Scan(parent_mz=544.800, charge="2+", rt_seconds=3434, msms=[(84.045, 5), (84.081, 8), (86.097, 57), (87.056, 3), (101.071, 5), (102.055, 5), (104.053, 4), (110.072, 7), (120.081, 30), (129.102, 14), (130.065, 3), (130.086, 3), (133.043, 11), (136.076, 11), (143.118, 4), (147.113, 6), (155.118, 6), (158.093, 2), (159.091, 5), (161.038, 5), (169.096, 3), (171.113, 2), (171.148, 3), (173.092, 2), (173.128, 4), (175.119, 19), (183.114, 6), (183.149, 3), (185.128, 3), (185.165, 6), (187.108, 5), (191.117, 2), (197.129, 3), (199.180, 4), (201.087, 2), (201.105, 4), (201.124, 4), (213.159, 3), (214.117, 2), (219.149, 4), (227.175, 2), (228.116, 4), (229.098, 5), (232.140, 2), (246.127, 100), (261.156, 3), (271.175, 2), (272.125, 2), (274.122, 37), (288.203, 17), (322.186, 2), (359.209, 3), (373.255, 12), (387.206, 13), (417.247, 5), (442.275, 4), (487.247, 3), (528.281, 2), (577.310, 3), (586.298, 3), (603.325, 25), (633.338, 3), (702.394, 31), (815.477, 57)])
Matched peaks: 175.119 -> y1, 288.203 -> y2, 417.247 -> y3, 603.325 -> y4, 702.394 -> y5, 815.477 -> y6, 274.122 -> b2, 387.206 -> b3, 158.093 -> y1-NH3, 271.175 -> y2-NH3, 586.298 -> y4-NH3, 133.043 -> a1, 246.127 -> a2, 359.209 -> a3, 185.165 -> int IV-CO, 199.180 -> int II-CO, 213.159 -> int IV, 227.175 -> int II, 528.281 -> int IVWE, 84.045 -> imm E-H2O, 86.097 -> imm L/I, 102.055 -> imm E, 159.091 -> imm W
Peptide: C(+57.02)IIVWELR
Certainty: firm, 99%
Other contenders: -
Molecular formula: C50H81N13O12S
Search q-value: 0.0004
Neutral mass: 1087.585 Da

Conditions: The sample was digested using trypsin. The measurements were made on Q Exactive HF.